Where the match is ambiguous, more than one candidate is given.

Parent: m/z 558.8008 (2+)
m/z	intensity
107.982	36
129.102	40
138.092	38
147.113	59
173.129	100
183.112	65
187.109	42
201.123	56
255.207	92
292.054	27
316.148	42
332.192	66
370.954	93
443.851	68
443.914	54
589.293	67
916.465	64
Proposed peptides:
1. VTDVLQEGQK (very strong, 99%)
Modified residues: none
Chemical formula: C47H81N13O18
Error: +4.3 ppm
Bonds covered: 5 of 9
From protein: Polyribonucleotide nucleotidyltransferase (pnp, A0AA87NT67)
Neutral mass: 1115.587 Da
Fragment assignments: y1-H2O at 129.102, y1 at 147.113, a2 at 173.129, b2-H2O at 183.112, b2 at 201.123, b3 at 316.148, y3 at 332.192, y5 at 589.293, y8 at 916.465

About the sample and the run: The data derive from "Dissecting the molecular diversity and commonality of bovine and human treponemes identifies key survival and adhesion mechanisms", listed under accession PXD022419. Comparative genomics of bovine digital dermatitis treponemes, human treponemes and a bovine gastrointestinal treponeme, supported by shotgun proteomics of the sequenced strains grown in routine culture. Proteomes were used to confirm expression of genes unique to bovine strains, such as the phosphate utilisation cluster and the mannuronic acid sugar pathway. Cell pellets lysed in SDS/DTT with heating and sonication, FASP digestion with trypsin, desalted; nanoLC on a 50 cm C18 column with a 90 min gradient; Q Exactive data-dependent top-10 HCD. Recorded for this sample: material: cell pellet. Enzymatic digestion was performed using trypsin. Instrument of acquisition: Q Exactive.